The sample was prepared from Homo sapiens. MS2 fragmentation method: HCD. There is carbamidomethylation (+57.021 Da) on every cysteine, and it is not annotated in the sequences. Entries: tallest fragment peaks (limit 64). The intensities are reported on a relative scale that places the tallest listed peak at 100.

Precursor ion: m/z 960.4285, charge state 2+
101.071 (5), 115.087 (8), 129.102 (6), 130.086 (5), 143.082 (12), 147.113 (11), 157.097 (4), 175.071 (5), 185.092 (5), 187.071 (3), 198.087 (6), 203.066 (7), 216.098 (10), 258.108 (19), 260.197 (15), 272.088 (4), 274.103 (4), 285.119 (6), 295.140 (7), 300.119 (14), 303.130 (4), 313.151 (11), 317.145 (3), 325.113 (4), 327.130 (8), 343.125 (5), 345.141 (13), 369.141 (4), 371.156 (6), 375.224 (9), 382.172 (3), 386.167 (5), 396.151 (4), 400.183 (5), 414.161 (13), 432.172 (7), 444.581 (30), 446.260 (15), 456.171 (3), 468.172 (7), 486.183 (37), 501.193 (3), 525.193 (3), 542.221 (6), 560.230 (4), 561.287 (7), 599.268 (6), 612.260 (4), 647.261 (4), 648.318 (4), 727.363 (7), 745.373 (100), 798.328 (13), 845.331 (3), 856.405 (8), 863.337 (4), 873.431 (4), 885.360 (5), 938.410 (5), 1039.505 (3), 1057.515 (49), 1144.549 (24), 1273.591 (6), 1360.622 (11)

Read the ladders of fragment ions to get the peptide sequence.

Neutral mass 1918.842 Da (precursor m/z 960.4285, 2+).

y series, read from the C-terminus, starting from water plus a proton (19.018):
y1 147.113: +128.095 = K
y2 260.197: +113.084 = L/I
y3 375.224: +115.027 = D
y4 446.260: +71.036 = A
y5 561.287: +115.027 = D
y6 648.318: +87.031 = S
y7 745.373: +97.055 = P
y8 873.431: +128.058 = Q
y10 1057.515: +184.084 = a gap (could be P + S, in either order)
y11 1144.549: +87.034 = S
y12 1273.591: +129.042 = E
y13 1360.622: +87.031 = S
From the last y ion up to MH+: 559.23 = an unread stretch

b ladder (N-terminus first), start = proton (1.007):
b2 143.082: +142.075 = possibly A + A
b3 258.108: +115.026 = D
b4 345.141: +87.033 = S
b5 432.172: +87.031 = S
b6 560.230: +128.058 = Q
b7 647.261: +87.031 = S
b9 863.337: +216.076 = a gap (could be D + T, or E + S, in either order)

So far the sequence reads [142.075]DSSQSES[184.084]QPSDADLK, with masses in place of the unread parts. L is written for L/I.

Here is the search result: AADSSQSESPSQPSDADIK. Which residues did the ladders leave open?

AA accounts for the 142.075 gap (calc. 142.074).
PS accounts for the 184.084 gap (calc. 184.085).
Its calculated mass is 1918.839 Da, and the precursor gives 1918.842.

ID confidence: 0.99
Annotated peaks: 147.113: y_1, 260.197: y_2, 375.224: y_3, 446.260: y_4, 561.287: y_5, 648.318: y_6, 745.373: y_7, 873.431: y_8, 1057.515: y_10, 1144.549: y_11, 1273.591: y_12, 1360.622: y_13, 143.082: b_2, 258.108: b_3, 345.141: b_4, 432.172: b_5, 560.230: b_6, 647.261: b_7, 863.337: b_9, 129.102: y_1-H2O, 130.086: y_1-NH3, 727.363: y_7-H2O, 856.405: y_8-NH3, 1039.505: y_10-H2O, 327.130: b_4-H2O, 414.161: b_5-H2O, 542.221: b_6-H2O, 845.331: b_9-H2O, 115.087: a_2, 317.145: a_4, 157.097: int(SP-CO), 175.071: int(SS), 185.092: int(SP), 187.071: int(AD), 198.087: int(SQ-H2O), 203.066: int(DS), 216.098: int(SQ), 274.103: int(ADS), 285.119: int(SSQ-H2O), 295.140: int(PSQ-H2O), 300.119: int(PSD), 303.130: int(SSQ), 313.151: int(PSQ), 371.156: int(PSDA), 400.183: int(SPSQ), 486.183: int(PSDAD), 599.268: int(PSDADI), 612.260: int(PSQPSD), 101.071: imm(Q)